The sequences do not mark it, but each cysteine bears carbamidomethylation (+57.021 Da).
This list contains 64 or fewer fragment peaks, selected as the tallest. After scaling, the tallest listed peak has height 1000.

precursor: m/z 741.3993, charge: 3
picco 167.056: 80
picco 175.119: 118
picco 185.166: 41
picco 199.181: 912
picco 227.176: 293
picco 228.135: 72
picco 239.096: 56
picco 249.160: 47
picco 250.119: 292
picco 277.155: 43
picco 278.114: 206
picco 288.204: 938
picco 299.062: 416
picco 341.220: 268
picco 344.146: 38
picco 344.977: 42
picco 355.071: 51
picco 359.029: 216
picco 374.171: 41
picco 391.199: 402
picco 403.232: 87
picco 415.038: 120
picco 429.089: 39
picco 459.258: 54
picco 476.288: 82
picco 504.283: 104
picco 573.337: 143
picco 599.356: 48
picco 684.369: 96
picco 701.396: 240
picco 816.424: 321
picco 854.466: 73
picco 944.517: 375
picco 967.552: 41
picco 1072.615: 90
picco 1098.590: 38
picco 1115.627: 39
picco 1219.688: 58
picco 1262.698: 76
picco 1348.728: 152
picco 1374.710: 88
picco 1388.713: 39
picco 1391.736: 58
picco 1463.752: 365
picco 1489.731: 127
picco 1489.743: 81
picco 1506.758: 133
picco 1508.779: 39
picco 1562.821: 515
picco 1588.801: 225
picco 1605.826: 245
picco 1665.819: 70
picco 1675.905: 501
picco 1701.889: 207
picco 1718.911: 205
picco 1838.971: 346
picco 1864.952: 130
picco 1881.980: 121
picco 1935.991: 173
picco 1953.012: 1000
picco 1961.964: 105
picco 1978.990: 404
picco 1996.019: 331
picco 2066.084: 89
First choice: LINYLVDEFK(carb)KDQGIDLR - fairly confident
Modified residues: carbamylation on K10; Molecular formula: C100H160N26O31; Calculated mass: 2221.1743 Da; Matched intensity: 61%; Bonds covered: 15 of 17; From protein: Chaperone protein DnaK (dnaK, A0A156Q0I9); Location: 236-253; Order not shown by the fragments: G14-I15
What each peak is:
picco 167.056: 80 unknown
picco 175.119: 118 y1
picco 185.166: 41 unknown
picco 199.181: 912 a2
picco 227.176: 293 b2
picco 228.135: 72 internal IN
picco 239.096: 56 unknown
picco 249.160: 47 internal YL-CO
picco 250.119: 292 internal NY-CO
picco 277.155: 43 internal YL
picco 278.114: 206 internal NY
picco 288.204: 938 y2
picco 299.062: 416 unknown
picco 341.220: 268 b3
picco 344.146: 38 internal VDE
picco 344.977: 42 unknown
picco 355.071: 51 unknown
picco 359.029: 216 unknown
picco 374.171: 41 unknown
picco 391.199: 402 internal INY
picco 403.232: 87 y3
picco 415.038: 120 unknown
picco 429.089: 39 unknown
picco 459.258: 54 unknown
picco 476.288: 82 a4
picco 504.283: 104 b4
picco 573.337: 143 y5
picco 599.356: 48 b5-H2O
picco 684.369: 96 y6-NH3
picco 701.396: 240 y6
picco 816.424: 321 y7
picco 854.466: 73 unknown
picco 944.517: 375 y8
picco 967.552: 41 unknown
picco 1072.615: 90 unknown
picco 1098.590: 38 y9-NH3
picco 1115.627: 39 y9
picco 1219.688: 58 unknown
picco 1262.698: 76 y10
picco 1348.728: 152 unknown
picco 1374.710: 88 y11-NH3
picco 1388.713: 39 unknown
picco 1391.736: 58 y11
picco 1463.752: 365 unknown
picco 1489.731: 127 y12-NH3
picco 1489.743: 81 unknown
picco 1506.758: 133 y12
picco 1508.779: 39 unknown
picco 1562.821: 515 unknown
picco 1588.801: 225 y13-NH3
picco 1605.826: 245 y13
picco 1665.819: 70 unknown
picco 1675.905: 501 unknown
picco 1701.889: 207 y14-NH3
picco 1718.911: 205 y14
picco 1838.971: 346 unknown
picco 1864.952: 130 y15-NH3
picco 1881.980: 121 y15
picco 1935.991: 173 unknown
picco 1953.012: 1000 unknown
picco 1961.964: 105 unknown
picco 1978.990: 404 y16-NH3
picco 1996.019: 331 y16
picco 2066.084: 89 unknown

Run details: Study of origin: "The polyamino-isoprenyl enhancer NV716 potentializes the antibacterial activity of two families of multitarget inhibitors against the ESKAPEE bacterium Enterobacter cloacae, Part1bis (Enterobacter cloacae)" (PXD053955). Organism(s): Enterobacter cloacae. Recorded for this sample: strain: ATCC 23355; material: cell lysate; extract: streptavidin enrichment of click-labelled proteins. Protein digestion was performed with trypsin. Spectrometer: Q Exactive Plus. Fragment m/z values are singly charged equivalents where a charge could be assigned, and as recorded otherwise.